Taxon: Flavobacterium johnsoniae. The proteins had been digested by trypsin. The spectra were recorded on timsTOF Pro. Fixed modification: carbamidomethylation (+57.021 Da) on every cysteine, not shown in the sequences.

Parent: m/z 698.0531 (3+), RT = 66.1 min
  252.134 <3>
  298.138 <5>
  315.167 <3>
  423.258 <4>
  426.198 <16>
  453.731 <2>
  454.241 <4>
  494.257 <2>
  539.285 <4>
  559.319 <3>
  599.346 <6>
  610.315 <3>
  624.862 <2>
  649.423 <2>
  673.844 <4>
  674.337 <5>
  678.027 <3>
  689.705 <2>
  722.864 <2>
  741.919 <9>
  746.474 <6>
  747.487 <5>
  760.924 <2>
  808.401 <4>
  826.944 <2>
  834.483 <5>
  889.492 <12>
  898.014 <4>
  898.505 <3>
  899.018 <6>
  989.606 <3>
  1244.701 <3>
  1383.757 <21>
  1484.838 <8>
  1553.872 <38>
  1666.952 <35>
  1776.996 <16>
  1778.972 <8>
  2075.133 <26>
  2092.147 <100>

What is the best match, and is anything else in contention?
[Gln->pyro-Glu]-QSVQLAVHEQKDPLLIYK
Confidence: 99%

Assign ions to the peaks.
precursor+ 2092.147 | y13+ 1553.872 | y14+ 1666.952 | y11+ 1383.757 | b4+ 426.198 | y15-H2O+ 1776.996 | y15-NH3++ 889.492 | y12++ 741.919 | y6+ 746.474 | b3+ 298.138 | b12++ 673.844 | y3+ 423.258 | y15++ 898.014 | b5+ 539.285 | b6+ 610.315 | internal SVQ 315.167 | y8+ 989.606 | y5+ 649.423 | b15-NH3++ 826.944

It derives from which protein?
Protein translocase subunit SecA (secA, A0A1M5JL05), residues 976 to 993.